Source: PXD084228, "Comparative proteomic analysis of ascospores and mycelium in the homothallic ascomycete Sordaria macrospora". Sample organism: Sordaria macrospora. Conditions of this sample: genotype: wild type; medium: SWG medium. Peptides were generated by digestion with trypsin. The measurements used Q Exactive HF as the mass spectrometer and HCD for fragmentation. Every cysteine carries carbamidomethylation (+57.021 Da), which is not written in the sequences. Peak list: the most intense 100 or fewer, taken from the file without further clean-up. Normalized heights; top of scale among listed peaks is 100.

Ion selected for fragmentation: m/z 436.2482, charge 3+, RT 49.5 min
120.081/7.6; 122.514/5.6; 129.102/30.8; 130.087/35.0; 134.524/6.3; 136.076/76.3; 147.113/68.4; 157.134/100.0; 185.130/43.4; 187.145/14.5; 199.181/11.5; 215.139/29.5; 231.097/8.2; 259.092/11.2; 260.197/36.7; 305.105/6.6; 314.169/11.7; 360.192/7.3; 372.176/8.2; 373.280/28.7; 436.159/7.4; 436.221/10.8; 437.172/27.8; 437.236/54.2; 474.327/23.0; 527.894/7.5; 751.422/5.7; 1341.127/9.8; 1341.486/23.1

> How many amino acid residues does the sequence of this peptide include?
11 amino acid residues.

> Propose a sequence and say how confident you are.
ALEELNYTLIK - high

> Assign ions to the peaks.
mz,ion
157.134,a2
136.076,imm(Y)
147.113,y1
185.130,b2
260.197,y2
130.087,y1-17
129.102,y1-18
215.139,int. TL
373.280,y3
474.327,y4
187.145,y3^2
314.169,b3
259.092,int. EE
372.176,int. LEE
231.097,int. EE-28
751.422,y6